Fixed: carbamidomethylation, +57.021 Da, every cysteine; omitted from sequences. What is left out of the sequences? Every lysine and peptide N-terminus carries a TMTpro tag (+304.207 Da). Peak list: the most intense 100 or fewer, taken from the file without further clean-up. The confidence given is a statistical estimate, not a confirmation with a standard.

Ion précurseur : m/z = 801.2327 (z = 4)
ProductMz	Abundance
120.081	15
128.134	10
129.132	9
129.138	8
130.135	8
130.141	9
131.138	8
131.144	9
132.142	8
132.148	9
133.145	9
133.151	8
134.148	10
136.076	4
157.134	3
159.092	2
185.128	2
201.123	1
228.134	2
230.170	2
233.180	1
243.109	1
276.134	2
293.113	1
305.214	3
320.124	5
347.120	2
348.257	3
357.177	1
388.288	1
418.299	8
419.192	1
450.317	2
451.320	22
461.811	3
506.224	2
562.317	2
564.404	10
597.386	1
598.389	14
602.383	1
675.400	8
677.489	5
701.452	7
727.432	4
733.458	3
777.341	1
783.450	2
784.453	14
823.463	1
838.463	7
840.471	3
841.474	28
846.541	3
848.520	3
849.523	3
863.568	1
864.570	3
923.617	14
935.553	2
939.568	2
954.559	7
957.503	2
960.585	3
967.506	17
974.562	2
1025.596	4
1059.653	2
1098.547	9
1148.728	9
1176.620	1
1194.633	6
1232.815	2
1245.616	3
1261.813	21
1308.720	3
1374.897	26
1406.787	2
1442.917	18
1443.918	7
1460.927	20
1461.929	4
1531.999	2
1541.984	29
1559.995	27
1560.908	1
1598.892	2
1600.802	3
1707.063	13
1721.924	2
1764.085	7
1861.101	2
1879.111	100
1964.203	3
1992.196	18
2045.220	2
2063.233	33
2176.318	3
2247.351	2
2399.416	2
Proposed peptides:
  SVKPQILSVFGDIALAIGGEFK (prob. 99%)
Mods: only the fixed ones | Elemental formula: C131[13C]21H248N28[15N]6O39 | Intensity explained: 39% | Cleavages seen: 11 of 21 | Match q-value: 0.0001 | Taxon: Rattus norvegicus
Assignments: 841.47 (y5+), 1374.90 (b7+), 451.32 (y1+), 1261.81 (b6+), 120.08 (imm(F)), 598.39 (y2+), 923.62 (b3+), 784.45 (y4+), 128.13 (reporter ion), 134.15 (reporter ion), 132.15 (reporter ion), 133.15 (reporter ion), 130.14 (reporter ion), 1148.73 (b5+), 129.13 (reporter ion), 131.14 (reporter ion), 130.14 (reporter ion), 129.14 (reporter ion), 132.14 (reporter ion), 131.14 (reporter ion), 133.15 (reporter ion), 954.56 (y6+), 320.12 (internal-FGD), 727.43 (y3+), 1025.60 (y7+), 305.21 (cleaved tag), 228.13 (internal-IGG), 357.18 (internal-GDIA), 823.46 (y5-H2O+), 419.19 (internal-VFGD)

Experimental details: The biological material was derived from Rattus norvegicus. Conditions of this sample: material: hippocampus; time: aged (70 weeks old at start); tmt mix: ethanol gavage and water gavage rats; fraction: 3. Digested with trypsin. Recorded on Q Exactive HF.